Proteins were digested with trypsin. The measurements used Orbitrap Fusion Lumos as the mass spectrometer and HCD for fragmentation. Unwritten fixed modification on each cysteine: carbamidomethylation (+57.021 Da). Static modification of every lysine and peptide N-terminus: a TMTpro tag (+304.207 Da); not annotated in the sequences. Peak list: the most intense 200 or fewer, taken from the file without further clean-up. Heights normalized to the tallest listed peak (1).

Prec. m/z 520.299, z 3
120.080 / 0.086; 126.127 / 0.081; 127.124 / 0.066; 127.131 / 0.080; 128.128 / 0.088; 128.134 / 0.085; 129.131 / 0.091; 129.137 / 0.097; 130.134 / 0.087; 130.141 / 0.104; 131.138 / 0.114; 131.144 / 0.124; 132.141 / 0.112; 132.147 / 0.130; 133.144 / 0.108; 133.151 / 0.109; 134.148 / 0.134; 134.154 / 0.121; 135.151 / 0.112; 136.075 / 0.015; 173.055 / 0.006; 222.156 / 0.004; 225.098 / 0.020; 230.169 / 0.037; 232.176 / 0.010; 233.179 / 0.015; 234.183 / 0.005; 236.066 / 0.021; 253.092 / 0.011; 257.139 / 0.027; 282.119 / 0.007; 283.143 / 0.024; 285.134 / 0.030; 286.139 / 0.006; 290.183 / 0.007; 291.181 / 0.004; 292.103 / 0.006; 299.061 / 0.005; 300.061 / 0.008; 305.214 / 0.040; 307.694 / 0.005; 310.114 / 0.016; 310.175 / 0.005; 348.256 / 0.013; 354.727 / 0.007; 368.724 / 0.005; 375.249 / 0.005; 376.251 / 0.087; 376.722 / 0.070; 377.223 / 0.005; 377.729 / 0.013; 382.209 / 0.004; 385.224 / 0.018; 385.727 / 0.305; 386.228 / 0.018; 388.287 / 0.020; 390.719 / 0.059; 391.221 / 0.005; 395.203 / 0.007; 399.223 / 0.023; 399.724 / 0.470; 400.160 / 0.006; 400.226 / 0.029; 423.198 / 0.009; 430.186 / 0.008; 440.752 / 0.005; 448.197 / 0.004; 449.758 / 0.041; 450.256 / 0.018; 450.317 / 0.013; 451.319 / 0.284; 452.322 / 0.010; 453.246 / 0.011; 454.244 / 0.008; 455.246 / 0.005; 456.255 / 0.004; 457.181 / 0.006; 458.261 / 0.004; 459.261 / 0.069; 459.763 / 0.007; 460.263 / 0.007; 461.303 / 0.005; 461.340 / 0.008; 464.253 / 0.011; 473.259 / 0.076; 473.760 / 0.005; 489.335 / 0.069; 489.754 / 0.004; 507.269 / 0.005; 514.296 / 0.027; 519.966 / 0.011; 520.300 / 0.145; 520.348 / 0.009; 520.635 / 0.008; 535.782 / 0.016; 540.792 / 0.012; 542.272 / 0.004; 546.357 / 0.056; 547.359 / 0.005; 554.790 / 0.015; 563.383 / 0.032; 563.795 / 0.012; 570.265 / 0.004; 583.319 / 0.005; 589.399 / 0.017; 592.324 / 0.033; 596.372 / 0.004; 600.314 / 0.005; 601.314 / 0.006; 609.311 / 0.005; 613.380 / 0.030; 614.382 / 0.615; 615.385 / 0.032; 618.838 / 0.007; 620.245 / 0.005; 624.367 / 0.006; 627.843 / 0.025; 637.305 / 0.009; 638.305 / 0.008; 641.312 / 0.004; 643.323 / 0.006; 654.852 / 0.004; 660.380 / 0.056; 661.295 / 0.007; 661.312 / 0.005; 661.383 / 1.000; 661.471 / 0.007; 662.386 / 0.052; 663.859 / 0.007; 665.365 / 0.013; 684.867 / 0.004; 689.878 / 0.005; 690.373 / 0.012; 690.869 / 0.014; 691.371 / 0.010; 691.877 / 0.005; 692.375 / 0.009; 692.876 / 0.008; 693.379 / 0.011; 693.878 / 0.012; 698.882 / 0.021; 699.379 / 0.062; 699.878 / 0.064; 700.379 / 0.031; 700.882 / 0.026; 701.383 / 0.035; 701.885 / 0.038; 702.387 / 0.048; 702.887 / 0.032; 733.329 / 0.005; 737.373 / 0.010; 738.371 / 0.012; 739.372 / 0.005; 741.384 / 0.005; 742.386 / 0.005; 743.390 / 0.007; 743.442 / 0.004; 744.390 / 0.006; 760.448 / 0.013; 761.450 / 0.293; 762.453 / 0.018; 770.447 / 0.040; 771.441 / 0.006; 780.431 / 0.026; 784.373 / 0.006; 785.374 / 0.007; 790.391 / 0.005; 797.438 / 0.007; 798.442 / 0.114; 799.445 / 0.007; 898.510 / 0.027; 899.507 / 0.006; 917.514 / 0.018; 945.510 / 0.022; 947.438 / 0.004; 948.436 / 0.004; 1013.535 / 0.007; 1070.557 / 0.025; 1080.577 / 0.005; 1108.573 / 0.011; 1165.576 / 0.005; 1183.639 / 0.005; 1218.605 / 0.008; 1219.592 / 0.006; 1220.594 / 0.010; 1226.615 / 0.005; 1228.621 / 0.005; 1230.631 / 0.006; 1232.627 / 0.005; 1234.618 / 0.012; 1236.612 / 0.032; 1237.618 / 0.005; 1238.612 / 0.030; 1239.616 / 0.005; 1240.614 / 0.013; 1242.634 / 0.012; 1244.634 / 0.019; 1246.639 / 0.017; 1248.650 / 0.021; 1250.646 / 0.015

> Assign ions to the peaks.
451.319 -> y1 +K | 614.382 -> y2 +Y | 307.694 -> y2^2 | 761.450 -> y3 +F | 898.510 -> y4 +H | 449.758 -> y4^2 | 1013.535 -> y5 +D | 507.269 -> y5^2 | 1070.557 -> y6 +G | 535.782 -> y6^2 | 1183.639 -> y7 +I | 592.324 -> y7^2 | 376.251 -> b1 +A | 489.335 -> b2 +I | 546.357 -> b3 +G | 661.383 -> b4 +D | 798.442 -> b5 +H | 399.724 -> b5^2 | 945.510 -> b6 +F | 473.259 -> b6^2 | 1108.573 -> b7 +Y | 554.790 -> b7^2 | 596.372 -> y2-H2O | 743.442 -> y3-H2O | 583.319 -> y7-H2O^2 | 780.431 -> b5-H2O | 390.719 -> b5-H2O^2 | 464.253 -> b6-H2O^2 | 348.256 -> a1 | 461.340 -> a2 | 770.447 -> a5 | 917.514 -> a6 | 1080.577 -> a7 | 514.296 -> prec-H2O^3 | 520.300 -> prec^3 | 173.055 -> int(GD) | 225.098 -> int(DH-CO) | 253.092 -> int(DH) | 257.139 -> int(HF-CO) | 285.134 -> int(HF) | 286.139 -> int(IGD) | 310.114 -> int(GDH) | 400.160 -> int(DHF) | 423.198 -> int(IGDH) | 448.197 -> int(HFY) | 457.181 -> int(GDHF) | 120.080 -> imm(F) | 136.075 -> imm(Y) | 305.214 -> tag ion | 126.127 -> reporter ion | 127.124 -> reporter ion | 127.131 -> reporter ion | 128.128 -> reporter ion | 128.134 -> reporter ion | 129.131 -> reporter ion | 129.137 -> reporter ion | 130.134 -> reporter ion | 130.141 -> reporter ion | 131.138 -> reporter ion | 131.144 -> reporter ion | 132.141 -> reporter ion | 132.147 -> reporter ion | 133.144 -> reporter ion | 133.151 -> reporter ion | 134.148 -> reporter ion | 134.154 -> reporter ion | 135.151 -> reporter ion | 391.221 -> b5-H2O^2 isotope | 400.226 -> b5^2 isotope | 450.256 -> y4^2 isotope | 452.322 -> y1 isotope | 473.760 -> b6^2 isotope | 520.635 -> prec^3 isotope | 547.359 -> b3 isotope | 615.385 -> y2 isotope | 662.386 -> b4 isotope | 762.453 -> y3 isotope | 799.445 -> b5 isotope | 899.507 -> y4 isotope

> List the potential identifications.
AIGDHFYK - very strong

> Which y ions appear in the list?
y1, y2, y3, y4, y5, y6 and y7.